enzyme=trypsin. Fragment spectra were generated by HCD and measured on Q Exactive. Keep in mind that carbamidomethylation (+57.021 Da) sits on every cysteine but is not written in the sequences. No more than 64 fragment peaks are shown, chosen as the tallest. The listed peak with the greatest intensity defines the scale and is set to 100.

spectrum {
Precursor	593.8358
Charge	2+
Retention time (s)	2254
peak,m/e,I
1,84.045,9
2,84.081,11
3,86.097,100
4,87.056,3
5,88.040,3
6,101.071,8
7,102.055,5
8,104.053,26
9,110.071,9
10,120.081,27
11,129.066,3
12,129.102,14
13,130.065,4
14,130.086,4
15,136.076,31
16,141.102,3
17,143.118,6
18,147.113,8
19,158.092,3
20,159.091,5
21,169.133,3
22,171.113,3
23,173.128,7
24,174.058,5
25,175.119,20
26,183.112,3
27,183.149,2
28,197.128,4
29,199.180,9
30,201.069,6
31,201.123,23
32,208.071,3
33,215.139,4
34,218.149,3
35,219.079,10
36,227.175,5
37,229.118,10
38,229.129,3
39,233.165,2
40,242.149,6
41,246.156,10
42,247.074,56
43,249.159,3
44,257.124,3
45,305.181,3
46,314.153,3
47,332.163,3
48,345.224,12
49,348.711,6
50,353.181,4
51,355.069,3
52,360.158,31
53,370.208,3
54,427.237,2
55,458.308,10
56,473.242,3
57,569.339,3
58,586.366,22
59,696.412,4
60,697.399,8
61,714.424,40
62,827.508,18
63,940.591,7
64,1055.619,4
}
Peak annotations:
84.05 Imm-Q-NH3
86.10 Imm-L/I
88.04 Imm-D
101.07 Imm-Q
104.05 Imm-M
143.12 internal VA-CO
158.09 y1-NH3
171.11 internal VA
175.12 y1
199.18 internal LL-CO
201.12 internal DL-CO
219.08 a2
227.18 internal LL
229.12 internal DL
229.13 y2-NH3
242.15 internal LQ
246.16 y2
247.07 b2
257.12 internal QQ
332.16 a3
345.22 y3
360.16 b3
370.21 internal LQQ
458.31 y4
473.24 b4
569.34 y5-NH3
586.37 y5
697.40 y6-NH3
714.42 y6
827.51 y7
940.59 y8
1055.62 y9
Putative IDs:
* MDLLQQIVAR (prob. 0.99)
PTMs: none
Formula: C51H91N15O15S
Calculated mass: 1185.6540 Da
Share of listed intensity explained: 71%
Bonds covered: 9 of 9
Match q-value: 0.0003